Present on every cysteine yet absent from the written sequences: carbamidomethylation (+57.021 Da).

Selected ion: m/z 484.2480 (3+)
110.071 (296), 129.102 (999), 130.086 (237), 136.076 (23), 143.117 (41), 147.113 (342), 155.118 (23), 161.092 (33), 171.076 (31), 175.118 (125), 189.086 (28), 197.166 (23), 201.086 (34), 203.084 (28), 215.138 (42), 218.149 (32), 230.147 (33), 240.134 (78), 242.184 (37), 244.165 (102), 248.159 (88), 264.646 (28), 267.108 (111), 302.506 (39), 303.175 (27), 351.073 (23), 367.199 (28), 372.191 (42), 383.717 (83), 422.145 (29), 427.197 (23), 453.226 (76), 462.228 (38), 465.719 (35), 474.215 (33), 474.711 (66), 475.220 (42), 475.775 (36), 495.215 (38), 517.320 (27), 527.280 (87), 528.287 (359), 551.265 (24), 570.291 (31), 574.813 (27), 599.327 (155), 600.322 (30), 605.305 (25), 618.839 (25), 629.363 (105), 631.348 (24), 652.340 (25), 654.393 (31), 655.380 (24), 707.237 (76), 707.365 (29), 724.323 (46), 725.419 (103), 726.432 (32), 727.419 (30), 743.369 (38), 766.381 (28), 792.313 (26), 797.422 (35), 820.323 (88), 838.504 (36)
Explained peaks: 175.118 is y1, 528.287 is y5, 264.646 is y5++, 599.327 is y6, 727.419 is y7, 267.108 is b2, 495.215 is b4, 724.323 is b6, 462.228 is b8++, 453.226 is b8-H2O++, 110.071 is imm(H)
Plausible peptides:
- HELDTQKAPNAAR [strong, 90%]
PTMs: none; Formula: C60H99N21O21; Calculated mass: 1449.7324 Da; Error: -7.1 ppm; Explained intensity: 26%; Bond coverage: 6 of 12; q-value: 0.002; Observed mass: 1449.722 Da; Residues the ladder does not order: H1-E2, L3-D4, T5-Q6, P9-A12

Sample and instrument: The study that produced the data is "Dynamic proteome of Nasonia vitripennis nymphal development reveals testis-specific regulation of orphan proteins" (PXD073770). Origin (species): Nasonia vitripennis. For digestion, trypsin was used. For these measurements the instrument was Q Exactive HF.